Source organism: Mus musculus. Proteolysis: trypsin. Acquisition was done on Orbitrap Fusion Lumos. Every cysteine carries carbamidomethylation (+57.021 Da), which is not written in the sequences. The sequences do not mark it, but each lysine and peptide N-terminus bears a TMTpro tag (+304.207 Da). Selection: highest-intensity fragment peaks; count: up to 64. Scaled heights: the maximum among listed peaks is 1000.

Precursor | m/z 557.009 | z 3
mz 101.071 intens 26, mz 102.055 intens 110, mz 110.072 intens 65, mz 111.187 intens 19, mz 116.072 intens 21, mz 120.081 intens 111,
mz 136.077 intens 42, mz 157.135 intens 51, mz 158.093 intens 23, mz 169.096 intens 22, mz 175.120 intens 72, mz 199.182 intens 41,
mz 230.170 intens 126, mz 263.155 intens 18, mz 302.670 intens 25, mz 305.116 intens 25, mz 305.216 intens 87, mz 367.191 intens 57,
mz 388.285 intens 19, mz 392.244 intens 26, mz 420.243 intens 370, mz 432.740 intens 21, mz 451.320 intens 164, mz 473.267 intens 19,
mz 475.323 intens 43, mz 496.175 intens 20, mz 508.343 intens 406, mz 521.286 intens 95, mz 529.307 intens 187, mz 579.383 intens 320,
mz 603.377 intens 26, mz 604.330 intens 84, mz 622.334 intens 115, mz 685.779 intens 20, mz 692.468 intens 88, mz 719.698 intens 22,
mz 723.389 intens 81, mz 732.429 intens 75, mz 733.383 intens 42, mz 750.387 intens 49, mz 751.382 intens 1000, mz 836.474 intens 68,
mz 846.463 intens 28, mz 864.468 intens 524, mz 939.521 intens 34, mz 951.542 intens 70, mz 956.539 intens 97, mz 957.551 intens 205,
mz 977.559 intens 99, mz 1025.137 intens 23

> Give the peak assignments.
y1 at 451.320 | y2 at 508.343 | y3 at 579.383 | y4 at 692.468 | b1 at 392.244 | b2 at 521.286 | b3 at 622.334 | b4 at 751.382 | b5 at 864.468 | b6 at 977.559 | b3-H2O at 604.330 | b5-H2O at 846.463 | a4 at 723.389 | a5 at 836.474 | immonium E at 102.055 | whole tag at 305.216

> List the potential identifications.
1) SETELLLAGK (confidence 99%)

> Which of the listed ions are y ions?
y1, y2, y3 and y4.

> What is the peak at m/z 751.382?
m/z 751.382 is b4: the first 4 residues (SETE), charge 1+.

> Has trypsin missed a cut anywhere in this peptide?
It has none.